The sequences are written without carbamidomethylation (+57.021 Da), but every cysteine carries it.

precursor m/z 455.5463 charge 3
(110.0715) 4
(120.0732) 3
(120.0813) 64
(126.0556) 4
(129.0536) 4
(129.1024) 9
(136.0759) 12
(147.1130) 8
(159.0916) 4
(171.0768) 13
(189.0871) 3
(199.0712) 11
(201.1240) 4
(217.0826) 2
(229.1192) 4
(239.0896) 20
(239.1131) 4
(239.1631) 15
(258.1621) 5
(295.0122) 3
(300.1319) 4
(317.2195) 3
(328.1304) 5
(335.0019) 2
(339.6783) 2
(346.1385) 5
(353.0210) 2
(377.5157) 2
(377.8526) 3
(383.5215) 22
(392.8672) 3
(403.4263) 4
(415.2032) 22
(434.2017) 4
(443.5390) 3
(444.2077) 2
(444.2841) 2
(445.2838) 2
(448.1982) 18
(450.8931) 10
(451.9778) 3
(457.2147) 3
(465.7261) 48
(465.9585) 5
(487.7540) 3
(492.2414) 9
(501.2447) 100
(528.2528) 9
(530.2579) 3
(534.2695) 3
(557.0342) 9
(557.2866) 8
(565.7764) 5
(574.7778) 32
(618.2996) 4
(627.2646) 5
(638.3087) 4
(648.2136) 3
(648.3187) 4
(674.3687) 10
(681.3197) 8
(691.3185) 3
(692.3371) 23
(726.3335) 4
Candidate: ESFATHGTSNWK
Assignment confidence: 0.99
PTMs: none | Monoisotopic mass: 1363.6157 Da | Precursor error: +1.0 ppm | Backbone bonds with an ion: 8 of 11 | Precursor neutral mass: 1363.617 Da | Order not fixed by the main ion series: G7-T8, S9-W11
Explained peaks: imm(H) (110.0715); imm(F) (120.0813); y1-18 (129.1024); y1 (147.1130); imm(W) (159.0916); a2 (189.0871); b2-18 (199.0712); b2 (217.0826); int TH (239.1131); b3-18 (346.1385); y10(3+) (383.5215); y7(2+) (415.2032); y8-17(2+) (457.2147); y8(2+) (465.7261); y9-18(2+) (492.2414); y9(2+) (501.2447); y4 (534.2695); y10-18(2+) (565.7764); y10(2+) (574.7778); y11(2+) (618.2996); y6 (692.3371)

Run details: The sample originates from Homo sapiens. Enzyme used for proteolysis: trypsin. Method used for fragmentation: HCD.